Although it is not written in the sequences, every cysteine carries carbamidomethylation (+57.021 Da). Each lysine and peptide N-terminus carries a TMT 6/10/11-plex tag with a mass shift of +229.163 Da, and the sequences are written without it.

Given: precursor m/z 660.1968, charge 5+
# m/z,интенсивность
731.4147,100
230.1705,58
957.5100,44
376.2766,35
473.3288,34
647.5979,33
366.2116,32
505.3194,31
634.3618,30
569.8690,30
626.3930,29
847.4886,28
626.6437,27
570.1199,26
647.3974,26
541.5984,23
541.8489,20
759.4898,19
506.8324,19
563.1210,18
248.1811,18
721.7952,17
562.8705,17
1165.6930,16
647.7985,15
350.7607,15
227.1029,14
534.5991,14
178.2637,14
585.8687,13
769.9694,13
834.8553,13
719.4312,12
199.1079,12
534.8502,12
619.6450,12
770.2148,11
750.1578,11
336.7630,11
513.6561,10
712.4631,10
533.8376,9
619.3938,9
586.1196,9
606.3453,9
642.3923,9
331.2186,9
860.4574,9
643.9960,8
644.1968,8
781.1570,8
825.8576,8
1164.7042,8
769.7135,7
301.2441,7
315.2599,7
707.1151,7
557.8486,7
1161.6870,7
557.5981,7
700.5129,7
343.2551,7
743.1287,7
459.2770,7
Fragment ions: 376.2766 is y1 +K, 505.3194 is y2 +E, 634.3618 is y3 +E, 731.4147 is y4 +P, 366.2116 is y4²⁺, 860.4574 is y5 +E, 957.5100 is y6 +P, 343.2551 is b1 +L, 700.5129 is b2 +K, 350.7607 is b2²⁺, 743.1287 is b12³⁺, 315.2599 is a1, 647.3974 is parent-CH4SO⁵⁺, 230.1705 is whole tag, 647.5979 is parent-CH4SO⁵⁺ iso1, 647.7985 is parent-CH4SO⁵⁺ iso2
Likeliest peptide: LKPAM(ox)DKDGKPLLPEPEEK [almost certain]
Calculated mass: 3295.9440 Da
Intensity explained: 41%
Cleavages seen: 9 of 18
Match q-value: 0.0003

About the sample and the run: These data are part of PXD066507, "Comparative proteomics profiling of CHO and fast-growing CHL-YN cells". The sample under study is from Cricetulus griseus. Sample details: tmt channels: CHO-K1-IgG cells, CHL-YN-IgG cells, lung tissue (triplicates); fraction: 24. Proteolytic enzyme: trypsin. The spectra come from Orbitrap Fusion Lumos, and fragmentation was by HCD.